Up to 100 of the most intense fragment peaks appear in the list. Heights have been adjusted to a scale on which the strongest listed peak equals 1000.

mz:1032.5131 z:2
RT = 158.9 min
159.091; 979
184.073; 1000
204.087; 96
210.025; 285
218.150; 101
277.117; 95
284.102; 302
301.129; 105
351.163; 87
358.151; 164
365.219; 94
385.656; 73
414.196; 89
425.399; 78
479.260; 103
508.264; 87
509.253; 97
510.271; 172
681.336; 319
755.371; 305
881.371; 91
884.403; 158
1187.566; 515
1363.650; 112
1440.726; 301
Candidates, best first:
#1 (pyro)-QIVWNGPVGVFEFENFAK (prob. 99%)
Modifications: cyclisation to pyroglutamate on the N-terminus | Precursor mass error: -1.8 ppm | Intensity explained: 59% | Backbone bonds with an ion: 9 of 17 | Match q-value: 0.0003
Interpreted peaks:
- 159.091: W immonium
- 218.150: y2
- 277.117: internal FE
- 301.129: internal WN
- 358.151: internal WNG
- 365.219: y3
- 479.260: y4
- 510.271: b4
- 681.336: b6
- 755.371: y6
- 884.403: y7
- 1187.566: y10
- 1440.726: y13

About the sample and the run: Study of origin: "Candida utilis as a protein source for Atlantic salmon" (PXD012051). Organism(s): Salmo salar. The sample: material: blood plasma. The peptides come from proteins digested with trypsin. Recorded on Q Exactive.